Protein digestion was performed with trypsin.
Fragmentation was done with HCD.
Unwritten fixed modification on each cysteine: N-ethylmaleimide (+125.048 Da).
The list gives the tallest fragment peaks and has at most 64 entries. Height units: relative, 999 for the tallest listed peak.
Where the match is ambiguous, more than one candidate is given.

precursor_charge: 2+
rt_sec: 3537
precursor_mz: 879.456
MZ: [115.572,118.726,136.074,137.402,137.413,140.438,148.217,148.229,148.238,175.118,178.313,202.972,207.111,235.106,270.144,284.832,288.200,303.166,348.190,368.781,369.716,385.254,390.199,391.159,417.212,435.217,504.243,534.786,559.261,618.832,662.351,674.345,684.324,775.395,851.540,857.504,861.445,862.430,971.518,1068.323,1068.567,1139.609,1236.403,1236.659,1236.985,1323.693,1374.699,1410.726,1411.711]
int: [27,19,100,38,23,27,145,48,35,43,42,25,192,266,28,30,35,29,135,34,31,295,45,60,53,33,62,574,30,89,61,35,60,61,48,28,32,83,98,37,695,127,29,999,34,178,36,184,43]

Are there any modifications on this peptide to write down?
None to report.

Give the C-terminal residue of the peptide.
Arginine, i.e. R.

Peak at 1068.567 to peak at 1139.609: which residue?
gap=71.042; residue=alanine (A); residue mass=71.037

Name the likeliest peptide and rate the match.
#1 AYLSSPAPPVTSSDPLR 99%

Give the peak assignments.
y1 175.118; y2 288.200; y3 385.254; y6 674.345; y7 775.395; y9 971.518; y10 1068.567; y10²⁺ 534.786; y11 1139.609; y12 1236.659; y12²⁺ 618.832; y13 1323.693; y13²⁺ 662.351; y14 1410.726; b2 235.106; b3 348.190; b4 435.217; b4-H2O 417.212; b5-H2O 504.243; a2 207.111; imm. Y 136.074